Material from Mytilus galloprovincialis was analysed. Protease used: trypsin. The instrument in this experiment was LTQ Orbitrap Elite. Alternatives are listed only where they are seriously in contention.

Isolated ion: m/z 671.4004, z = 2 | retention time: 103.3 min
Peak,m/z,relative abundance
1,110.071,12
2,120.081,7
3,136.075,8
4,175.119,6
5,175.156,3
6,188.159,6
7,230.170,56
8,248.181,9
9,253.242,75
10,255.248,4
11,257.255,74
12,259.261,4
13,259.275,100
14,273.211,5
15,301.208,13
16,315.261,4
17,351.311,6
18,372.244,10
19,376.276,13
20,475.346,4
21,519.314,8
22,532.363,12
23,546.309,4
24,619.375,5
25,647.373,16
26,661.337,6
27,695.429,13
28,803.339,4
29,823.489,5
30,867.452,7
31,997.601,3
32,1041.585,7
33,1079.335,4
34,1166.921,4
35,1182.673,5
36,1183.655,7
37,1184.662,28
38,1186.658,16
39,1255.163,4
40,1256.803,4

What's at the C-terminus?
K, that is, lysine.

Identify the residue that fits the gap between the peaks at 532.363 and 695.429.
The observed gap, 163.066, agrees with the residue mass of tyrosine (Y), 163.063.

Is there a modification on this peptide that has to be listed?
Reportable modification: yes; a TMT 6/10/11-plex tag on the N-terminus and a TMT 6/10/11-plex tag on K8.

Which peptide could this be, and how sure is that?
(+229.16)-AAFQYGVK(+229.16)
Estimated probability: 99%
Next best: none

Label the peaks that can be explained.
Imm-F 120.081, Imm-Y 136.075, tag ion 230.170, a1 273.211, b1 301.208, b2 372.244, y1 376.276, y2 475.346, b3 519.314, y3 532.363, a4 619.375, b4 647.373, y4 695.429, y5 823.489, b6 867.452, y7 1041.585

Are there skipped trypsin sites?
Count: 0.